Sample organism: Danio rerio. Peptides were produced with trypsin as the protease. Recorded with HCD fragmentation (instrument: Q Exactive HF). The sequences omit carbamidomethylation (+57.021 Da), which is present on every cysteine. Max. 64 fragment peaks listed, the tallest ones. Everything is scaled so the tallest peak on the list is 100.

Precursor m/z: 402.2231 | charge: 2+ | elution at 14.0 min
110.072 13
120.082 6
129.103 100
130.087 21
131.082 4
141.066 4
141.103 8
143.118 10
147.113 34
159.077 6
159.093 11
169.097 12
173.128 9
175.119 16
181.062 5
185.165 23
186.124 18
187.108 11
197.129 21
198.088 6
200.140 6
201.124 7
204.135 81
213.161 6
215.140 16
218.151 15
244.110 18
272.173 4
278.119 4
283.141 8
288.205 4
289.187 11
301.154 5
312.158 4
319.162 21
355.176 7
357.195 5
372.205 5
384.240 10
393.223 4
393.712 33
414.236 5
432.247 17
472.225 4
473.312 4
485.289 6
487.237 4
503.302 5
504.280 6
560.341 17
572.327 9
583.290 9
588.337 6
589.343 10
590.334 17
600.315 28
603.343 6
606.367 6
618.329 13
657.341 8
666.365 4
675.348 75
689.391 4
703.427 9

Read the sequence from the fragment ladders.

With a charge of 2+, the precursor at m/z 402.2231 amounts to 802.432 Da as a neutral molecule.

Series: y; read from: C-terminus; start: water plus a proton (19.018):
y1 147.113: +128.095 = K
y2 204.135: +57.022 = G
y3 319.162: +115.027 = D
y4 432.247: +113.085 = L/I
y5 618.329: +186.082 = W
y6 675.348: +57.019 = G
From: last y ion; to: whole peptide (MH+); difference: 128.09 = K

b series, read from the N-terminus, starting from a proton (1.007):
b2 186.124: +185.117 = a gap that may be G + K (this step gives no order)
b3 372.205: +186.081 = W
b4 485.289: +113.084 = L/I
b5 600.315: +115.026 = D
b6 657.341: +57.026 = G
Last b ion to MH+ minus water: 128.09 = K

The peptide that matches is KGWLDGK, with a calculated mass of 802.434 Da. The mass differences alone cannot distinguish L from I.

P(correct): 99%
Fragment ions: y1-H2O 129.103 | y2 204.135 | y6 675.348 | y1 147.113 | p-NH3++ 393.712 | b5 600.315 | y3 319.162 | y1-NH3 130.087 | internal GW 244.110 | b2 186.124 | y4 432.247 | y5 618.329 | b2-NH3 169.097 | y2-NH3 187.108 | imm. W 159.093 | b5-NH3 583.290 | b6 657.341 | b3-NH3 355.176 | b4 485.289 | b3 372.205 | y3-H2O 301.154 | y4-H2O 414.236 | internal GWL 357.195 | p-H2O++ 393.223